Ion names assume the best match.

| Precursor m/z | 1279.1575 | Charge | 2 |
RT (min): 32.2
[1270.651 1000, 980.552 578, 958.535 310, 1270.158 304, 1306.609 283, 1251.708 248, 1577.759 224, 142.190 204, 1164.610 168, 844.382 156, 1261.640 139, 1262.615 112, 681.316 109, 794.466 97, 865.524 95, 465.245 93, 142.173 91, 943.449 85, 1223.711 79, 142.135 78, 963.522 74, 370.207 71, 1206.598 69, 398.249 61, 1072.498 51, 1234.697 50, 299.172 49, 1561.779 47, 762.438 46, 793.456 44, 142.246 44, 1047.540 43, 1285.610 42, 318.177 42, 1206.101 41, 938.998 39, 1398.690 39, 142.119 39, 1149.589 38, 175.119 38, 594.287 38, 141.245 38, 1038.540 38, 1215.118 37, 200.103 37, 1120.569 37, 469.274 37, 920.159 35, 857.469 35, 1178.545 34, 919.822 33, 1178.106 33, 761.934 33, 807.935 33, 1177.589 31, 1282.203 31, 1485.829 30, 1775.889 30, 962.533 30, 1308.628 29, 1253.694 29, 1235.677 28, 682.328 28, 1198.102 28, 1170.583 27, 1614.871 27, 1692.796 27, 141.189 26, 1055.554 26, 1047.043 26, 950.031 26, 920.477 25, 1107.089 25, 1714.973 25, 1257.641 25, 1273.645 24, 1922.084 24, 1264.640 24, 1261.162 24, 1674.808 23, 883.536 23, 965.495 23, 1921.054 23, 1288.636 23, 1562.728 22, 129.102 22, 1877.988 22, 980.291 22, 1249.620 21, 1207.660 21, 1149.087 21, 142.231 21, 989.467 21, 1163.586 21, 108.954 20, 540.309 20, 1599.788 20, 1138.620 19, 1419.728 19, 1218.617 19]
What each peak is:
y4	318.177
y5	465.245
y6	594.287
y7	681.316
y8	844.382
y9	943.449
y10	1072.498
y12	1306.609
y15	1577.759
y16	1692.796
y23^2	1215.118
b3	398.249
b8	865.524
b9	980.552
b11	1138.620
b12	1251.708
b14	1485.829
b15	1614.871
b15^2	807.935
b16^2	857.469
b17^2	938.998
b19^2	1047.043
b20^2	1120.569
b21^2	1149.087
b22^2	1177.589
b23^2	1206.101
y1-H2O	129.102
y22-H2O^2	1149.589
y23-NH3^2	1206.598
b9-H2O	962.533
b9-NH3	963.522
b12-NH3	1234.697
a12	1223.711
precursor-H2O^2	1270.158
precursor-NH3^2	1270.651
b19^2 iso1	1047.540
Putative IDs: {"QLRPVSIAN[Deamidated]GTIPHEVYSEFGGGK": 0.99}
Modifications: deamidation on N9 | Calculated monoisotopic mass: 2556.2973 Da | Precursor error: +1.2 ppm | Share of listed intensity explained: 59% | Backbone bonds with an ion: 16 of 23 | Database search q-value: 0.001 | Precursor neutral mass: 2556.300 Da

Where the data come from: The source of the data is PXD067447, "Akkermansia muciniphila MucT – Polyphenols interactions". The sample was taken from Akkermansia muciniphila ATCC BAA-835. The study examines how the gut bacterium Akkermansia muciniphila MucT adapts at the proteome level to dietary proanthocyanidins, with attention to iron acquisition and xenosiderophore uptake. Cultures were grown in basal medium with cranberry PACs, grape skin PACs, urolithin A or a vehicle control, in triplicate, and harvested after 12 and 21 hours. Sample details: strain: MucT (ATCC BAA-835); material: cells; medium: basal medium; treatment: vehicle control; time: 21 h. Protease for the digest: trypsin. The fragmentation method was HCD, and the measurements were made on Orbitrap Exploris 480.